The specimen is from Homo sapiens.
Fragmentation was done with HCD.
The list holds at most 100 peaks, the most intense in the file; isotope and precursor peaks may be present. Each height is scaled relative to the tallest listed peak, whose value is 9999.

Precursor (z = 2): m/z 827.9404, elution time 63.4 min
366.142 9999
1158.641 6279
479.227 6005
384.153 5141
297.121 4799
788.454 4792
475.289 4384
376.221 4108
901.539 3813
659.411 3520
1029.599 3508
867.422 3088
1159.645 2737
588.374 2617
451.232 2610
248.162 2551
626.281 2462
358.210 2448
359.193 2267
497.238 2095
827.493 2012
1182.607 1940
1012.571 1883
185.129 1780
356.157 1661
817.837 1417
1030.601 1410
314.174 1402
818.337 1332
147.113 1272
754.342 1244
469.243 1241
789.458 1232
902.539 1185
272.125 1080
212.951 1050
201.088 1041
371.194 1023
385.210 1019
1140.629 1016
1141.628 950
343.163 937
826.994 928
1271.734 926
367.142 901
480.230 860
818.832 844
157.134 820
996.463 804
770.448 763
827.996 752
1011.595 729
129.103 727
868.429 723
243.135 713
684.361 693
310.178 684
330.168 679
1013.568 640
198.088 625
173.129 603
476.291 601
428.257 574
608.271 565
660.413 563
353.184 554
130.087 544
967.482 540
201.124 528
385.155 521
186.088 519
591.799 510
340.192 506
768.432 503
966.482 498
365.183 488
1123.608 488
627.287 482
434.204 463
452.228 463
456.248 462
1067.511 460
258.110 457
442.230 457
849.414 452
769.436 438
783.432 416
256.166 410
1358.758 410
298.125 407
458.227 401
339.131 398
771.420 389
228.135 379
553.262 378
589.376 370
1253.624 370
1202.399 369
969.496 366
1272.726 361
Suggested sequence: [Gln->pyro-Glu]-QGQSLEQLEALVQTK, 99%
Molecular formula: C71H119N19O26 | Theoretical neutral mass: 1653.8574 Da | Mass error: +5.4 ppm | Bonds covered: 12 of 14 | Protein's organism: Homo sapiens | Observed mass: 1653.866 Da | Order taken from the database: Q1-Q3
Annotated peaks:
- 366.14: b4-H2O
- 1158.64: y10
- 479.23: b5-H2O
- 384.15: b4
- 297.12: b3
- 788.45: y7
- 475.29: y4
- 376.22: y3
- 901.54: y8
- 659.41: y6
- 1029.60: y9
- 867.42: b8
- 1159.65: y10 isotope
- 588.37: y5
- 248.16: y2
- 626.28: b6
- 358.21: y3-H2O
- 359.19: y3-NH3
- 497.24: b5
- 1012.57: y9-NH3
- 185.13: internal-AL
- 356.16: a4
- 1030.60: y9 isotope
- 314.17: internal-LEA
- 147.11: y1
- 754.34: b7
- 469.24: a5
- 789.46: y7 isotope
- 902.54: y8 isotope
- 201.09: internal-EA
- 371.19: internal-LEQ
- 1140.63: y10-H2O
- 1141.63: y10-H2O isotope
- 1271.73: y11
- 367.14: b4-H2O isotope
- 480.23: b5-H2O isotope
- 157.13: internal-AL-CO
- 996.46: b9
- 770.45: y7-H2O
- 1011.60: y9-H2O
- 129.10: y1-H2O
- 868.43: b8 isotope
- 243.14: internal-LE
- 330.17: internal-SLE
- 1013.57: y9-NH3 isotope
- 173.13: internal-SL-CO
- 476.29: y4 isotope
- 608.27: b6-H2O
- 660.41: y6 isotope
- 353.18: internal-LEQ-H2O
- 130.09: y1-NH3
- 201.12: internal-SL
- 385.16: b4 isotope
- 186.09: internal-GQ
- 627.29: b6 isotope
- 1067.51: b10
- 258.11: internal-EQ
- 442.23: internal-QLEA
- 849.41: b8-H2O
- 1358.76: y12
- 298.13: b3 isotope
- 458.23: internal-QSLE
- 228.14: internal-VQ
- 589.38: y5 isotope